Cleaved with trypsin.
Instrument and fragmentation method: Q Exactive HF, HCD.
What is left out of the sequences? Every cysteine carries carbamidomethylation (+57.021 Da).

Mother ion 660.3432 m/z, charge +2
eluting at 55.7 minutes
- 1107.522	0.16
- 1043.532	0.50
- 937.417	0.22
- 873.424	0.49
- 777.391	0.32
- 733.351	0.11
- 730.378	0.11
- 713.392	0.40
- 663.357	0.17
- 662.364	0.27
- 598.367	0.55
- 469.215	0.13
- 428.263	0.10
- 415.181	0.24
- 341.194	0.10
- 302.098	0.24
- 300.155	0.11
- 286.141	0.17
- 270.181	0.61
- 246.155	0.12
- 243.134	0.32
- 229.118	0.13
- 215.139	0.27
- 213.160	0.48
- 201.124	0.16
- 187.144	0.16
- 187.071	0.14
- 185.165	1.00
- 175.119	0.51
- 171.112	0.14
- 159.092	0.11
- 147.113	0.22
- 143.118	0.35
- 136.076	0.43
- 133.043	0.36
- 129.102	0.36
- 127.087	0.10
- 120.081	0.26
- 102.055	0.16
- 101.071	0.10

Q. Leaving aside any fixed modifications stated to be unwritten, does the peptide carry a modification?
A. Yes. Present: deamidation on N6 and oxidation on M9.

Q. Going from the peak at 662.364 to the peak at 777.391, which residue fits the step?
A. A gap of 115.027 fits asparagine (N) with deamidation, residue mass 115.027.

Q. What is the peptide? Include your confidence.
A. IVGLCN(deam)GIM(ox)VAR
Probability: 0.98

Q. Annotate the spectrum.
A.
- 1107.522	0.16 y10
- 1043.532	0.50 y10-CH4SO
- 937.417	0.22 y8
- 873.424	0.49 y8-CH4SO
- 777.391	0.32 y7
- 733.351	0.11 n/a
- 730.378	0.11 n/a
- 713.392	0.40 y7-CH4SO
- 663.357	0.17 n/a
- 662.364	0.27 y6
- 598.367	0.55 y6-CH4SO
- 469.215	0.13 y8++
- 428.263	0.10 y4-CH4SO
- 415.181	0.24 n/a
- 341.194	0.10 n/a
- 302.098	0.24 n/a
- 300.155	0.11 n/a
- 286.141	0.17 int(N(deam)GI)
- 270.181	0.61 b3
- 246.155	0.12 y2
- 243.134	0.32 n/a
- 229.118	0.13 n/a
- 215.139	0.27 n/a
- 213.160	0.48 b2
- 201.124	0.16 n/a
- 187.144	0.16 n/a
- 187.071	0.14 n/a
- 185.165	1.00 a2
- 175.119	0.51 y1
- 171.112	0.14 n/a
- 159.092	0.11 n/a
- 147.113	0.22 n/a
- 143.118	0.35 n/a
- 136.076	0.43 n/a
- 133.043	0.36 imm. C(cam)
- 129.102	0.36 n/a
- 127.087	0.10 n/a
- 120.081	0.26 n/a
- 102.055	0.16 n/a
- 101.071	0.10 n/a

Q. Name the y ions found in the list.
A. y1, y2, y6, y7, y8 and y10.

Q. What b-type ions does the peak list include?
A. b2 and b3.